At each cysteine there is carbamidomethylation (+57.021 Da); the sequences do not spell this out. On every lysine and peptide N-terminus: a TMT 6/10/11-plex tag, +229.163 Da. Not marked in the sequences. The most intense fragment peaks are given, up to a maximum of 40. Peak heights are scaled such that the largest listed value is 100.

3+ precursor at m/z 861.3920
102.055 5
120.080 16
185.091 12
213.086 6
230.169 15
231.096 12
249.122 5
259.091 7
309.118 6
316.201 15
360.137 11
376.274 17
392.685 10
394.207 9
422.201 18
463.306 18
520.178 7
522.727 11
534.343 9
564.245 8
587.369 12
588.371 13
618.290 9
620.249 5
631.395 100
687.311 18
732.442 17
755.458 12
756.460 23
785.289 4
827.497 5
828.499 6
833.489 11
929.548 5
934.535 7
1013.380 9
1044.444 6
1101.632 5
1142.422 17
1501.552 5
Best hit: GSEDS(+79.97)PMETEEFTTTPASK (prob. 99%)
PTMs: phosphorylation on S5 | Elemental formula: C100[13C]8H171N22[15N]2O44PS | Calculated mass: 2581.1548 Da | Precursor mass error: -0.3 ppm | Cleavages seen: 12 of 18 | Source protein: Apoptotic chromatin condensation inducer 1b (acin1b, F1Q511) | Residues: 528-546 | Organism: Danio rerio | Precursor neutral mass: 2581.154 Da
Identified fragments:
Imm-E 102.055
Imm-F 120.080
ET-H2O internal 213.086
cleaved tag 230.169
ET internal 231.096
FT internal 249.122
EE internal 259.091
y4++ 316.201
ETE internal 360.137
y1 376.274
y2 463.306
y3 534.343
b4 618.290
y4 631.395
b5-H3PO4 687.311
y5 732.442
b5 785.289
y6 833.489
y7 934.535
b7 1013.380
b8-H3PO4 1044.444
b8 1142.422
b11 1501.552

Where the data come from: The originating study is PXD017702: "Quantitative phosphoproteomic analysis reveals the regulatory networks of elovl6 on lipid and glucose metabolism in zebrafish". Taxonomy: Danio rerio. Experimental condition: material: liver; extract: IMAC phosphopeptide enrichment; tmt mix: wild type and elovl6 knockout livers. The proteins had been digested by trypsin. Instrument and fragmentation method: Q Exactive Plus, HCD.